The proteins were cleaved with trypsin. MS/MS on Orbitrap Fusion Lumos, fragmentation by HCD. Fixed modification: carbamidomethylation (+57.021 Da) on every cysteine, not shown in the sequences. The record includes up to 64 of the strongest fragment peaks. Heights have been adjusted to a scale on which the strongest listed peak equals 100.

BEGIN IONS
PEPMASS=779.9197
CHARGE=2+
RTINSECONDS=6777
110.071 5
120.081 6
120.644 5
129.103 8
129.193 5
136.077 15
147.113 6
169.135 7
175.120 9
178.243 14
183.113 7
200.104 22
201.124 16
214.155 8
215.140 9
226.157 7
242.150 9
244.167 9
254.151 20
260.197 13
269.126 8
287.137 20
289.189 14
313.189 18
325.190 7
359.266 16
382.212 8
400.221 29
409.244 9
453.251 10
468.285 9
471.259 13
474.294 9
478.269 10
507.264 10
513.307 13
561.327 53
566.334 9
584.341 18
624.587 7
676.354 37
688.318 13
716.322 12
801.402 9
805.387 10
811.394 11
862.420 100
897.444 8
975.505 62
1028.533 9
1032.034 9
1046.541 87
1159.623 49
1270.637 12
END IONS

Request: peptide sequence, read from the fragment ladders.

At charge 2+, a precursor m/z of 779.9197 gives a neutral mass of 1557.825 Da.

From a start of water plus a proton (19.018), the y ions read from the C-terminal end:
y1 147.113: +128.095 = K
y2 260.197: +113.084 = L/I
y3 359.266: +99.069 = V
y4 474.294: +115.028 = D
y5 561.327: +87.033 = S
y6 676.354: +115.027 = possibly D
y(n) 862.420: +186.066 = maybe W, or A + D, or E + G; order not shown
y(n) 975.505: +113.085 = L/I
y(n) 1046.541: +71.036 = A
y(n) 1159.623: +113.082 = L/I
The last y ion falls 399.21 short of MH+, which corresponds to a gap, left open

Beginning at a proton (1.007), read the b ions from the N-terminus:
b2 201.124: +200.117 = maybe L/I + S, or T + V; order not shown
b4 400.221: +199.097 = maybe A + Q; order not shown
b5 513.307: +113.086 = L/I
b6 584.341: +71.034 = A

Sequence with mass gaps: <200.117><199.097>LAL<186.066><115.027>SDVLK. L is written for L/I.

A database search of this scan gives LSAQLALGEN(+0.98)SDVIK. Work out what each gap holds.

LS accounts for the 200.117 gap (calc. 200.116).
AQ accounts for the 199.097 gap (calc. 199.096).
GE accounts for the 186.066 gap (calc. 186.064).
N(+0.98) accounts for the 115.027 gap (calc. 115.027).
Whole peptide: calculated 1557.825 Da, measured 1557.825.

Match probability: 99%
Marked peaks: y1-H2O at 129.10, y1 at 147.11, b2-H2O at 183.11, int AQ at 200.10, b2 at 201.12, int QL-CO at 214.16, int QL at 242.15, a3 at 244.17, b3-H2O at 254.15, y2 at 260.20, int SAQ-H2O at 269.13, int SAQ at 287.14, int AQL at 313.19, y3 at 359.27, b4-H2O at 382.21, b4 at 400.22, y4 at 474.29, b5 at 513.31, y5 at 561.33, b6-H2O at 566.33, b6 at 584.34, y6 at 676.35, y8 at 862.42, y9 at 975.51, y10-H2O at 1028.53, y10 at 1046.54, y11 at 1159.62